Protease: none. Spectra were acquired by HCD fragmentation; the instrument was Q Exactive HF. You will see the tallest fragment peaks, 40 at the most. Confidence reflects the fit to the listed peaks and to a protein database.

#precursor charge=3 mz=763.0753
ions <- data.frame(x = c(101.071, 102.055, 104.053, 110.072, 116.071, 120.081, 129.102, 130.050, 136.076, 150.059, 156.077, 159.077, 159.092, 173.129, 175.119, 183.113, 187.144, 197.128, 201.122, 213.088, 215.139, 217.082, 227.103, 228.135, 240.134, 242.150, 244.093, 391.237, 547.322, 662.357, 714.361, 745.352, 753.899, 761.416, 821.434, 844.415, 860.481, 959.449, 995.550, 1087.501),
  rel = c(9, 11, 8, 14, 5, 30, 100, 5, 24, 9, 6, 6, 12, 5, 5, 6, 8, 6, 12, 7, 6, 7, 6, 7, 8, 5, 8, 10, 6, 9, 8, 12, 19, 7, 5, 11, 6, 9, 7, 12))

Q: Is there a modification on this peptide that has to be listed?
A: None to report.

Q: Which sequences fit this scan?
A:
- DRLGSSEVDQVQLVVDGVKLM	99%

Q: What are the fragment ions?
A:
* 101.071 = Q immonium
* 102.055 = E immonium
* 104.053 = M immonium
* 150.059 = y1+
* 391.237 = y3+
* 547.322 = y5+
* 662.357 = y6+
* 714.361 = b13++
* 745.352 = b7+
* 761.416 = y7+
* 844.415 = b8+
* 860.481 = y8+
* 959.449 = b9+
* 1087.501 = b10+

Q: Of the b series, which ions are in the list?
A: b7, b8, b9, b10 and b13.

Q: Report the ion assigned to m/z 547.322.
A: The peak at m/z 547.322 comes from y5+, that is, the last 5 residues (GVKLM), charge 1+.

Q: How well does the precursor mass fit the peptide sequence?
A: The calculated m/z comes out at 763.0703, for an error of +6.6 ppm.

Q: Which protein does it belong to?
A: creatine kinase (C7ASM1), residues 340 to 360.